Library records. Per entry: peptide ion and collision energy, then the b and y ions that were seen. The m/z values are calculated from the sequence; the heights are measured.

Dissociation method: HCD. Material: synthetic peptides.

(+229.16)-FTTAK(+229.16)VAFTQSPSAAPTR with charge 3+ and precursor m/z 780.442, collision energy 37
175.119 (6099) = y1; 350.193 (1200) = y7(2+); 373.219 (3501) = y3;
377.239 (3799) = b1; 444.257 (2100) = y4; 478.286 (2300) = b2;
504.318 (9702) = b5(2+); 515.294 (1000) = y5; 553.852 (9302) = b6(2+);
579.334 (2400) = b3; 589.371 (10000) = b7(2+); 602.326 (1100) = y6;
650.371 (1600) = b4; 662.905 (6802) = b8(2+); 699.378 (7100) = y7;
713.429 (4600) = b9(2+); 777.458 (5698) = b10(2+); 786.410 (6499) = y8;
820.974 (7998) = b11(2+); 845.478 (1500) = y14(2+); 880.996 (1500) = y15(2+);
913.017 (1100) = b13(2+); 914.469 (2900) = y9; 931.520 (2400) = y16(2+);
982.044 (3000) = y17(2+); 984.054 (2400) = b15(2+); 1007.629 (800) = b5;
1015.517 (4600) = y10; 1083.104 (2300) = b17(2+); 1162.585 (3201) = y11;
1233.622 (5200) = y12; 1324.803 (800) = b8; 1332.691 (2400) = y13

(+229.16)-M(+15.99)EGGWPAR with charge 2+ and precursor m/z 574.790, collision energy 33
175.119 (10000) = y1; 246.156 (200) = y2; 343.209 (1500) = y3;
377.206 (1100) = b1; 506.248 (1100) = b2; 529.288 (6401) = y4;
586.310 (400) = y5; 620.291 (900) = b4; 643.331 (2700) = y6;
772.374 (1600) = y7; 806.370 (2600) = b5; 974.460 (1000) = b7

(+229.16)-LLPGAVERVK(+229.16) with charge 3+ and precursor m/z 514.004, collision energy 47
316.226 (1300) = y3(2+); 343.254 (10000) = b1; 376.276 (5200) = y1;
380.748 (100) = y4(2+); 430.282 (100) = y5(2+); 456.338 (7500) = b2;
465.800 (100) = y6(2+); 475.344 (3601) = y2; 494.311 (400) = y7(2+);
533.335 (400) = b8(2+); 542.837 (5000) = y8(2+); 553.391 (200) = b3;
599.379 (1300) = y9(2+); 610.413 (3401) = b4; 631.445 (500) = y3;
681.450 (2500) = b5; 760.488 (200) = y4; 780.518 (400) = b6;
859.556 (100) = y5; 909.561 (500) = b7; 987.615 (400) = y7;
1084.668 (2000) = y8; 1197.752 (100) = y9

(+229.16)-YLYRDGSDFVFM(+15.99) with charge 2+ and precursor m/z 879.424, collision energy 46
166.053 (6499) = y1; 313.122 (1801) = y2; 393.234 (8701) = b1;
499.269 (200) = b6(2+); 506.318 (6899) = b2; 542.785 (700) = b7(2+);
600.298 (10000) = b8(2+); 669.381 (3101) = b3; 673.833 (500) = b9(2+);
825.482 (200) = b4; 940.509 (200) = b5; 1084.562 (200) = b7;
1199.589 (1801) = b8

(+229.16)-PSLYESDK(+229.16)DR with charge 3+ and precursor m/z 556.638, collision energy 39
175.119 (10000) = y1; 290.146 (400) = y2; 324.206 (6499) = y3(2+);
381.719 (500) = y4(2+); 414.255 (2000) = b2; 425.235 (4399) = y5(2+);
489.756 (200) = y6(2+); 527.339 (3501) = b3; 571.288 (800) = y7(2+);
627.830 (500) = y8(2+); 647.404 (600) = y3; 671.346 (700) = y9(2+);
689.885 (500) = b8(2+); 690.402 (2100) = b4; 747.398 (6001) = b9(2+);
762.431 (200) = y4; 819.445 (1600) = b5; 978.505 (500) = y6;
1021.504 (1400) = b7; 1141.569 (300) = y7

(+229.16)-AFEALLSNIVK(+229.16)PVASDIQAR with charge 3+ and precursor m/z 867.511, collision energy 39
175.119 (2405) = y1; 246.156 (1013) = y2; 301.207 (3164) = b1;
448.276 (1266) = b2; 487.299 (8735) = y4; 577.318 (3545) = b3;
648.355 (4937) = b4; 657.391 (2025) = y10(2+); 706.925 (759) = y11(2+);
760.395 (1519) = y7; 761.440 (6582) = b5; 763.467 (886) = y12(2+);
823.008 (5698) = b11(2+); 859.463 (1013) = y8; 874.524 (3037) = b6;
920.546 (759) = y15(2+); 921.069 (1266) = b13(2+); 956.516 (10000) = y9;
961.556 (1772) = b7; 1012.607 (759) = y17(2+); 1057.617 (3291) = b16(2+);
1075.599 (2279) = b8; 1188.683 (2025) = b9; 1287.751 (1140) = b10;
1313.774 (1266) = y10; 1412.842 (1140) = y11

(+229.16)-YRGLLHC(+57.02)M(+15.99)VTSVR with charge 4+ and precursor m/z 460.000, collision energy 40
175.119 (10000) = y1; 274.187 (900) = y2; 275.171 (600) = b2(2+);
303.682 (900) = b3(2+); 323.866 (1400) = b6(3+); 360.224 (2600) = b4(2+);
361.219 (3899) = y3; 377.209 (700) = b7(3+); 393.234 (500) = b1;
416.766 (7998) = b5(2+); 462.267 (7998) = y4; 485.295 (9399) = b6(2+);
549.335 (300) = b2; 561.336 (4500) = y5; 565.311 (1899) = b7(2+);
606.356 (200) = b3; 638.828 (200) = b8(2+); 708.371 (200) = y6;
719.440 (1100) = b4; 832.524 (3101) = b5; 969.583 (400) = b6

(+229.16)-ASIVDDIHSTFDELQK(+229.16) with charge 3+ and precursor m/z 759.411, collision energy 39
301.207 (500) = b1; 376.276 (2000) = y1; 388.239 (700) = b2;
501.323 (1500) = b3; 504.334 (1600) = y2; 540.798 (2000) = b8(2+);
584.314 (900) = b9(2+); 600.392 (1000) = b4; 617.418 (1400) = y3;
634.838 (200) = b10(2+); 667.351 (400) = y9(2+); 715.419 (1400) = b5;
723.893 (200) = y10(2+); 746.461 (1500) = y4; 765.885 (500) = b12(2+);
830.446 (10000) = b6; 861.488 (1200) = y5; 943.530 (3999) = b7;
1008.556 (1000) = y6; 1109.604 (800) = y7; 1196.636 (1600) = y8

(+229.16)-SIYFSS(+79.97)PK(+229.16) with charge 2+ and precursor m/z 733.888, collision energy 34
317.202 (2700) = b1; 376.276 (3601) = y1; 430.286 (2700) = b2;
473.328 (10000) = y2; 593.350 (2900) = b3; 740.418 (2200) = b4;
827.450 (600) = b5

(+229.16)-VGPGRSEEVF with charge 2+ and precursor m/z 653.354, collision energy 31
166.086 (2500) = y1; 265.155 (800) = y2; 329.239 (3799) = b1;
348.721 (1300) = b5(2+); 386.260 (1200) = b2; 392.237 (600) = b6(2+);
456.759 (2300) = b7(2+); 521.280 (10000) = b8(2+); 540.334 (300) = b4;
570.814 (7202) = b9(2+); 920.447 (1000) = y8; 977.469 (3601) = y9;
1041.553 (500) = b8; 1140.621 (300) = b9

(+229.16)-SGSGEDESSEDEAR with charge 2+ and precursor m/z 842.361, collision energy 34
175.119 (4600) = y1; 246.156 (6699) = y2; 317.202 (1801) = b1;
374.224 (1100) = b2; 375.199 (10000) = y3; 461.256 (1600) = b3;
490.226 (2600) = y4; 518.277 (700) = b4; 647.320 (2200) = b5;
706.300 (800) = y6; 762.347 (9102) = b6; 793.332 (2300) = y7;
891.389 (3401) = b7; 922.375 (6099) = y8; 978.421 (1400) = b8;
1037.402 (1500) = y9; 1194.496 (1600) = b10; 1223.466 (800) = y11;
1309.523 (4500) = b11; 1310.498 (2100) = y12; 1438.566 (1200) = b12

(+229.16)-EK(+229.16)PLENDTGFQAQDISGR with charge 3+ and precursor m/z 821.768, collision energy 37
175.119 (1700) = y1; 232.140 (800) = y2; 319.172 (2000) = y3;
358.739 (3000) = b2(2+); 359.213 (2000) = b1; 407.265 (700) = b3(2+);
432.257 (7700) = y4; 463.807 (2000) = b4(2+); 511.257 (100) = y9(2+);
528.329 (3601) = b5(2+); 547.283 (1700) = y5; 585.350 (1899) = b6(2+);
642.864 (10000) = b7(2+); 675.342 (1600) = y6; 693.387 (1899) = b8(2+);
716.471 (1500) = b2; 721.898 (4600) = b9(2+); 746.379 (3301) = y7;
795.432 (2000) = b10(2+); 859.462 (1801) = b11(2+); 874.438 (1600) = y8;
894.980 (600) = b12(2+); 926.608 (200) = b4; 959.010 (200) = b13(2+);
1016.523 (800) = b14(2+); 1021.506 (800) = y9; 1053.045 (400) = y17(2+);
1055.650 (300) = b5; 1078.528 (1899) = y10; 1145.092 (700) = b17(2+);
1169.693 (200) = b6; 1179.575 (2400) = y11; 1284.720 (400) = b7;
1294.602 (500) = y12; 1385.768 (100) = b8; 1408.645 (700) = y13;
1442.789 (200) = b9; 1537.688 (200) = y14; 1589.858 (100) = b10;
1747.825 (600) = y16